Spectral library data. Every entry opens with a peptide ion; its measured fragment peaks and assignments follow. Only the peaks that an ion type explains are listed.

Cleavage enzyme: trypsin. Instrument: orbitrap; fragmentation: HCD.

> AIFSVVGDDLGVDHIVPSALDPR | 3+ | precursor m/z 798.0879
• (120.08;17) <immonium F>
• (157.13;24) <a2>
• (175.12;4) <y1>
• (185.13;17) <b2>
• (187.11;3) <internal SV>
• (207.11;3) <internal FS-CO>
• (235.11;4) <internal FS>
• (255.14;3) <y2-NH3>
• (272.17;100) <y2>
• (316.17;7) <internal FSV-H2O>
• (332.20;5) <b3>
• (334.18;4) <internal FSV>
• (401.22;10) <b4-H2O>
• (419.23;4) <b4>
• (484.24;3) <internal PSALD>
• (500.28;9) <y4>
• (744.91;2) <y14^2>
• (755.40;21) <y7>
• (854.47;8) <y8>
• (859.94;3) <y16^2>
• (888.45;17) <y17^2>
• (937.98;19) <y18^2>
• (967.55;4) <y9>
• (987.52;4) <y19^2>
• (1031.04;7) <y20^2>
• (1219.65;7) <y11>
• (1375.74;3) <y13>
Probability correct: 0.99